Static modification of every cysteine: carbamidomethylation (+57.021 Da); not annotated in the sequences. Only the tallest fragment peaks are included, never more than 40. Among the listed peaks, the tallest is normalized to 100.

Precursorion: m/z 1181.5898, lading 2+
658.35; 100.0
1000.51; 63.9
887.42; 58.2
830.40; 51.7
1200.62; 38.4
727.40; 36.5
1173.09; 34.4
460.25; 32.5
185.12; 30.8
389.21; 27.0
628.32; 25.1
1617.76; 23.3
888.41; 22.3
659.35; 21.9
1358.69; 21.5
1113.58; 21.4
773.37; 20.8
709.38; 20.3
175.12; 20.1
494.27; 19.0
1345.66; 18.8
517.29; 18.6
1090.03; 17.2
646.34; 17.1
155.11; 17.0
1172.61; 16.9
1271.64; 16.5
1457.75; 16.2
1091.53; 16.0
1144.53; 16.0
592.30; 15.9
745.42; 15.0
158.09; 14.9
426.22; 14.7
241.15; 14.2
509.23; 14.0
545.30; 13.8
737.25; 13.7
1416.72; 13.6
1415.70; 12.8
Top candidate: ALTGTTTVDSGSASILGGDPTAVDR (very high, 99%)
Share of listed intensity explained: 76%
Bond coverage: 16 of 24
From protein: ABC transporter ATP-binding protein (abcA, I3R3B0)
Neutral mass: 2361.165 Da
Interpreted peaks:
658.35; 100.0 <y6>
1000.51; 63.9 <y10>
887.42; 58.2 <y9>
830.40; 51.7 <y8>
1200.62; 38.4 <y12>
727.40; 36.5 <b8-H2O>
1173.09; 34.4 <p-NH3(2+)>
460.25; 32.5 <y4>
185.12; 30.8 <unknown>
389.21; 27.0 <y3>
628.32; 25.1 <b7-H2O>
1617.76; 23.3 <y17>
888.41; 22.3 <unknown>
659.35; 21.9 <unknown>
1358.69; 21.5 <y14>
1113.58; 21.4 <y11>
773.37; 20.8 <y7>
709.38; 20.3 <unknown>
175.12; 20.1 <y1>
494.27; 19.0 <unknown>
1345.66; 18.8 <unknown>
517.29; 18.6 <unknown>
1090.03; 17.2 <unknown>
646.34; 17.1 <b7>
155.11; 17.0 <unknown>
1172.61; 16.9 <p-H2O(2+)>
1271.64; 16.5 <y13>
1457.75; 16.2 <b16-H2O>
1091.53; 16.0 <b12>
1144.53; 16.0 <b13-H2O>
592.30; 15.9 <y12-NH3(2+)>
745.42; 15.0 <b8>
158.09; 14.9 <y1-NH3>
426.22; 14.7 <unknown>
241.15; 14.2 <unknown>
509.23; 14.0 <unknown>
545.30; 13.8 <b6>
737.25; 13.7 <unknown>
1416.72; 13.6 <y15 M+1>
1415.70; 12.8 <y15>

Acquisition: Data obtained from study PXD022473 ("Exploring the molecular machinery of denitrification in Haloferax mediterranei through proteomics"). Derived from Haloferax mediterranei ATCC 33500. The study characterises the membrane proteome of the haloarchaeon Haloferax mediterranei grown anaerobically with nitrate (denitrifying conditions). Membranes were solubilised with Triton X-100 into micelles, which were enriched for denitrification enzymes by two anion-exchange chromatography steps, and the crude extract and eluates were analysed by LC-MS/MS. Recorded for this sample: strain: R-4 (ATCC 33500); material: membrane fraction (detergent micelles); genotype: wild type; treatment: anaerobic with 50 mM nitrate (denitrifying); time: 6 days anaerobic incubation; medium: 20% salt water with 0.5% yeast extract; extract: Triton X-100 solubilised membrane proteins; method: reversed-phase peptide LC, positive ESI QTOF, Auto MS/MS. Proteins were proteolysed with trypsin. Fragmentation technique: CID.